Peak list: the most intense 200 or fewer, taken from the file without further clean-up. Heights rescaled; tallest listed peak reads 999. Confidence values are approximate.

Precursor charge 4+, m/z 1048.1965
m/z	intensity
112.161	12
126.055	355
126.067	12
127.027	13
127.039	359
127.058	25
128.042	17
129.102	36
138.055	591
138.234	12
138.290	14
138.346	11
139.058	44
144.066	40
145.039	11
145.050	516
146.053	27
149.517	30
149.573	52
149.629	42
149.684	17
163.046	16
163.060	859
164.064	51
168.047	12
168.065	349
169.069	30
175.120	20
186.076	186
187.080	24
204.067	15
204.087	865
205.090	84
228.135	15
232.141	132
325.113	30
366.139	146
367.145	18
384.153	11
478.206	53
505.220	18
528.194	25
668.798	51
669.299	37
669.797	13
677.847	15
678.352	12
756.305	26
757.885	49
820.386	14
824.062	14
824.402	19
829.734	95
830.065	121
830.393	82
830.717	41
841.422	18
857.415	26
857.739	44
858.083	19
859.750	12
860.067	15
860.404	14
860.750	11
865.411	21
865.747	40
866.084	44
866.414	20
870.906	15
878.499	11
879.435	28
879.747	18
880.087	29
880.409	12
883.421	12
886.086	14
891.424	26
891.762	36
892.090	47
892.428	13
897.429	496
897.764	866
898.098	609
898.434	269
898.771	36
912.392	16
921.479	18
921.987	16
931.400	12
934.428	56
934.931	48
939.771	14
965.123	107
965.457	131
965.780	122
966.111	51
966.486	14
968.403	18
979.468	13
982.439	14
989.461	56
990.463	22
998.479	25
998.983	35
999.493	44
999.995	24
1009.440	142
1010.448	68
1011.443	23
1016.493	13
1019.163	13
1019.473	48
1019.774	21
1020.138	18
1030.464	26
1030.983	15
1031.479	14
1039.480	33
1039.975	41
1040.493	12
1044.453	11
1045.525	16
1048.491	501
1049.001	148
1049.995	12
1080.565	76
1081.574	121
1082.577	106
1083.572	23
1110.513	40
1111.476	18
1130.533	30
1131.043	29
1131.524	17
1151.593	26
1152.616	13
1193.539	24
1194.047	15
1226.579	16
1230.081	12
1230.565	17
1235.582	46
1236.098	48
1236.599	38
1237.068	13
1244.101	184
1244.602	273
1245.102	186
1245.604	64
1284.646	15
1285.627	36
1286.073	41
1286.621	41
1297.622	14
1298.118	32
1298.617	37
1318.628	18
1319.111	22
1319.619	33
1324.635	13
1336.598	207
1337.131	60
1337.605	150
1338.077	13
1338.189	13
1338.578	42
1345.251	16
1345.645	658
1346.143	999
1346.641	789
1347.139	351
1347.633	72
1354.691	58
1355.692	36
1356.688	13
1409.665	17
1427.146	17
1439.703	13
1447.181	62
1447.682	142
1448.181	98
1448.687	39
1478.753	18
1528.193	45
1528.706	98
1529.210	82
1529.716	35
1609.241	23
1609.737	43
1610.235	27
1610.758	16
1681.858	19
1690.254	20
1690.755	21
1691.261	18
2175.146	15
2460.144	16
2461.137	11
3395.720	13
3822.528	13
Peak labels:
* 175.120 = y_1 +R
* 232.141 = y_2 +G
* 478.206 = y_4 +MD
* 756.305 = y_6 +YD
* 912.392 = y_8 +GV
* 1009.440 = y_9 +P
* 505.220 = y_9(2+)
* 1336.598 = y_12 +PET
* 668.798 = y_12(2+)
* 934.428 = y_18(2+)
* 998.479 = y_19(2+) +K
* 1130.533 = y_21(2+) +YT
* 228.135 = b_2 +LN
* 1151.593 = b_11
* 1478.753 = b_14 +PET
* 989.461 = y_19-H2O(2+)
* 138.055 = HexNAc fragment
* 144.066 = HexNAc fragment
* 168.065 = HexNAc-2H2O
* 186.076 = HexNAc-H2O
* 204.087 = HexNAc
* 366.139 = HexHexNAc
* 528.194 = Hex2HexNAc
* 829.734 = Y0(3+)
* 897.429 = Y1(3+)
* 965.123 = Y2(3+)
* 1244.101 = Y0(2+)
* 1345.645 = Y1(2+)
* 1447.181 = Y2(2+)
* 1528.193 = Y3(2+)
* 1609.241 = Y4(2+)
* 1690.254 = Y5(2+)
* 169.069 = HexNAc-2H2O M+1
* 187.080 = HexNAc-H2O M+1
* 205.090 = HexNAc M+1
* 367.145 = HexHexNAc M+1
* 669.299 = y_12(2+) M+1
* 669.797 = y_12(2+) M+2
* 830.065 = Y0(3+) M+1
* 830.393 = Y0(3+) M+2
* 897.764 = Y1(3+) M+1
* 898.098 = Y1(3+) M+2
* 898.434 = Y1(3+) M+3
* 934.931 = y_18(2+) M+1
* 965.457 = Y2(3+) M+1
* 998.983 = y_19(2+) M+1
* 999.493 = y_19(2+) M+2
* 999.995 = y_19(2+) M+3
* 1010.448 = y_9 M+1
* 1131.043 = y_21(2+) M+1
* 1244.602 = Y0(2+) M+1
* 1245.102 = Y0(2+) M+2
* 1245.604 = Y0(2+) M+3
* 1337.605 = y_12 M+1
* 1346.143 = Y1(2+) M+1
* 1346.641 = Y1(2+) M+2
* 1347.139 = Y1(2+) M+3
* 1447.682 = Y2(2+) M+1
* 1448.181 = Y2(2+) M+2
* 1448.687 = Y2(2+) M+3
* 1528.706 = Y3(2+) M+1
* 1529.210 = Y3(2+) M+2
* 1529.716 = Y3(2+) M+3
* 1609.737 = Y4(2+) M+1
* 1610.235 = Y4(2+) M+2
* 1690.755 = Y5(2+) M+1
* 1691.261 = Y5(2+) M+2
First choice: LN(HexNAc2Hex8)YTKGATSSKPETPGVYDMDGR
Certainty: good
Also possible: n/a
Modifications: an N-glycan of composition HexNAc2Hex8 on N2; Calculated monoisotopic mass: 4188.7561 Da; Matched intensity: 64%; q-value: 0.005; Precursor neutral mass: 4188.757 Da

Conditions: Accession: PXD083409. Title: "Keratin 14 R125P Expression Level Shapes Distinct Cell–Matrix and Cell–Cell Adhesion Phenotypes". Taxonomy: Homo sapiens. Sample conditions: material: integrin adhesion complexes from keratinocytes; time: 72 h culture; extract: DTBP-crosslinked integrin adhesion complex isolation, in-gel trypsin digestion. Peptides were produced with trypsin as the protease. The peptides were measured on Q Exactive HF.